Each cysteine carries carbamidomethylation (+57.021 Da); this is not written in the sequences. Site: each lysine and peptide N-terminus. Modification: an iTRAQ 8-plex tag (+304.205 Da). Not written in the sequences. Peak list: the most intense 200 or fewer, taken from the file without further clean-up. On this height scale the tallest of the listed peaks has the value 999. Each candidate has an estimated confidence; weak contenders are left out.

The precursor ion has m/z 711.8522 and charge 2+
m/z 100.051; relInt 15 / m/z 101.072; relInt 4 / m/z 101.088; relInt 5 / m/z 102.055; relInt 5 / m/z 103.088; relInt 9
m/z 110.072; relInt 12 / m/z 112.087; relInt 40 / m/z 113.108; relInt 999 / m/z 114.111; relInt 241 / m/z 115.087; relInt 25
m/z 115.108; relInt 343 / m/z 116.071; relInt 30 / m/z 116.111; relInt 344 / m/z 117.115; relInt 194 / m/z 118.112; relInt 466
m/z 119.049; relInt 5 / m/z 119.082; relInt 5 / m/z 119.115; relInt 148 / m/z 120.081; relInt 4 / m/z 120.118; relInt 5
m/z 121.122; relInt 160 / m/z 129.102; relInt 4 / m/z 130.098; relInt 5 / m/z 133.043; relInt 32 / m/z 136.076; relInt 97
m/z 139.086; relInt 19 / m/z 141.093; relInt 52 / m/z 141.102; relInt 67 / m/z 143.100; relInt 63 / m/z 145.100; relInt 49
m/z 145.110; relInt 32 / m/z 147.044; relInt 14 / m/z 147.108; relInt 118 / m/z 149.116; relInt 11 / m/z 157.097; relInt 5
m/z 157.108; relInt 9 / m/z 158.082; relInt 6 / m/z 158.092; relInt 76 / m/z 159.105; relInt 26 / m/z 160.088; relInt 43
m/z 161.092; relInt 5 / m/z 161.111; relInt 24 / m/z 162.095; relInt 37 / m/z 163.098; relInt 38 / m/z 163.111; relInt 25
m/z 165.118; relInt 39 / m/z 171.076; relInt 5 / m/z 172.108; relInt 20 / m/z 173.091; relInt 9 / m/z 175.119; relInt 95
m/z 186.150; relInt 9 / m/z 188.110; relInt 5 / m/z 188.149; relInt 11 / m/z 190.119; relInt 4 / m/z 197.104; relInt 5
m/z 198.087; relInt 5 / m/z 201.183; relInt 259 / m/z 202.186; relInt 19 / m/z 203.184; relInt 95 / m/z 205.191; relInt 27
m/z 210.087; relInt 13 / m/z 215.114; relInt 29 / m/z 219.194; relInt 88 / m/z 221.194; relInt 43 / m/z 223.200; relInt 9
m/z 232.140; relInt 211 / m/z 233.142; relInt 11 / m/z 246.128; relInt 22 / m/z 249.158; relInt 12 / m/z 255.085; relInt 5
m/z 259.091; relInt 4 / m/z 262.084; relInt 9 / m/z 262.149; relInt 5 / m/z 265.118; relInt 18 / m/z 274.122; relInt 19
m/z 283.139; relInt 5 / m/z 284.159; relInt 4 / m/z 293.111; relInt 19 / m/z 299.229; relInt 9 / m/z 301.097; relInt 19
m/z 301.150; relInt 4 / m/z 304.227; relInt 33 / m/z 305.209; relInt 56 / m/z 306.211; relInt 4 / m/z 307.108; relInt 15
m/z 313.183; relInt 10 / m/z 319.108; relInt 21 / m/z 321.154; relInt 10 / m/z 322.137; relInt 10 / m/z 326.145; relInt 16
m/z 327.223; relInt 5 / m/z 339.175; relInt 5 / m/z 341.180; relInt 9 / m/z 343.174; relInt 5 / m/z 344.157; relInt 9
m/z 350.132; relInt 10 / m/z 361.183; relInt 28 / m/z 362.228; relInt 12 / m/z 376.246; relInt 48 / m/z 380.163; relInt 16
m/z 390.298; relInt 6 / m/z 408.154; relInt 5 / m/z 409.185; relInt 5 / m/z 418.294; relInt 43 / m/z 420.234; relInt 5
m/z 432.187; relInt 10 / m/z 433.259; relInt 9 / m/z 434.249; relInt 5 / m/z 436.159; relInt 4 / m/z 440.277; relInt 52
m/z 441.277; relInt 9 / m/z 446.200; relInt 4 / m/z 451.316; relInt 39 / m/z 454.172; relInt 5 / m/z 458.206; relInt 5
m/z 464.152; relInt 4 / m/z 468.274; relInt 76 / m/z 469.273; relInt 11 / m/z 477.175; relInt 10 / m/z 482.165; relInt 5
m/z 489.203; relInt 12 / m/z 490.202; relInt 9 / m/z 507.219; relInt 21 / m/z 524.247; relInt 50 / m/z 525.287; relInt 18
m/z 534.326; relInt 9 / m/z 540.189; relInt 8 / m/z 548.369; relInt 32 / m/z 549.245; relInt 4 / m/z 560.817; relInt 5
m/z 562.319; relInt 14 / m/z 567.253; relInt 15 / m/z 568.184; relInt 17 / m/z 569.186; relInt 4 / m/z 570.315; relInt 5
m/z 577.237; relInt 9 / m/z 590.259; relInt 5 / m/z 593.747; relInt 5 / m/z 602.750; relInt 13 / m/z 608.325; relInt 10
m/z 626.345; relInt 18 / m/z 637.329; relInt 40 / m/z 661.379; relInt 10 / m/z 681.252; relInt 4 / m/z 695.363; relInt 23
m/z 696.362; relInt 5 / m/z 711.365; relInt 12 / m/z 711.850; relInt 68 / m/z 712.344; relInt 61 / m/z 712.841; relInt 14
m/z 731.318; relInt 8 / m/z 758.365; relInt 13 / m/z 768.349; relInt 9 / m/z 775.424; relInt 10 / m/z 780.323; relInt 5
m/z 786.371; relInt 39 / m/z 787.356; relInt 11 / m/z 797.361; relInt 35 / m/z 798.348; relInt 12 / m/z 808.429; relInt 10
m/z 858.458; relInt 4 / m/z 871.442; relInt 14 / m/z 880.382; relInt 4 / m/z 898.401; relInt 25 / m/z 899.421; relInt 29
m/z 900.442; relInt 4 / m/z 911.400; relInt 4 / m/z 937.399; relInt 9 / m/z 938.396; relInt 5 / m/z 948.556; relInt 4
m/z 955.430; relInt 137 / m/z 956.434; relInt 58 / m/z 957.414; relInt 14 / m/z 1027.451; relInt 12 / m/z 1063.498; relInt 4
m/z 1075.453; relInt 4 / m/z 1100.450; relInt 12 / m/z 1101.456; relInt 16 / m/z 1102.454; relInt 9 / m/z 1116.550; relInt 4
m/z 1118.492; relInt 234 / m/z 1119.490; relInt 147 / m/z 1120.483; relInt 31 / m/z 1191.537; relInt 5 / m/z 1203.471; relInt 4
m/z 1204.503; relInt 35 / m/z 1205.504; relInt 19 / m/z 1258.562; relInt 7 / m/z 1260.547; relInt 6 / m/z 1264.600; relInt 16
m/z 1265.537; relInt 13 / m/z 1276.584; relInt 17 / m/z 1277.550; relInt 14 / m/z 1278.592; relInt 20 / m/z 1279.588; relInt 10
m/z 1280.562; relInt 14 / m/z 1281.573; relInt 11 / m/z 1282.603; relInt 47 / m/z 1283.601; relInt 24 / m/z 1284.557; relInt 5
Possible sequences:
#1 YGTCIYQ(+0.98)GR, probability 0.99
Modifications: deamidation on Q7 | Precursor error: -1.2 ppm | Explained intensity: 57% | Bond coverage: 8 of 8 | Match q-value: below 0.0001 | Neutral mass: 1421.690 Da | Order not shown by the fragments: none
Peak annotations: 113.108 is reporter ion; 118.112 is reporter ion; 116.111 is reporter ion; 115.108 is reporter ion; 114.111 is reporter ion; 232.140 is y2; 117.115 is reporter ion; 121.122 is reporter ion; 119.115 is reporter ion; 955.430 is y8; 136.076 is imm Y; 175.119 is y1; 158.092 is y1-NH3; 468.274 is b1; 711.850 is parent++; 956.434 is y8 iso1; 440.277 is a1; 524.247 is y4; 637.329 is y5; 112.087 is imm R-NH3; 786.371 is b4; 797.361 is y6; 133.043 is imm C(cam); 215.114 is y2-NH3; 361.183 is y3; 898.401 is y7; 507.219 is y4-NH3; 319.108 is int GTC; 301.097 is int GTC-H2O; 626.345 is b3; 233.142 is y2 iso1; 441.277 is a1 iso1; 157.108 is y1-H2O; 344.157 is y3-NH3; 120.118 is reporter ion; 343.174 is y3-H2O

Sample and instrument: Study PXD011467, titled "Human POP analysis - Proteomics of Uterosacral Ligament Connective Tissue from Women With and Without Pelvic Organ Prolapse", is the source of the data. Taxonomy: Homo sapiens. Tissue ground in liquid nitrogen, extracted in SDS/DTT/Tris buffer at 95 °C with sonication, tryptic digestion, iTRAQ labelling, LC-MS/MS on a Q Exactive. Conditions of this sample: material: uterosacral ligament connective tissue. Enzyme: trypsin. Acquisition was done on Q Exactive.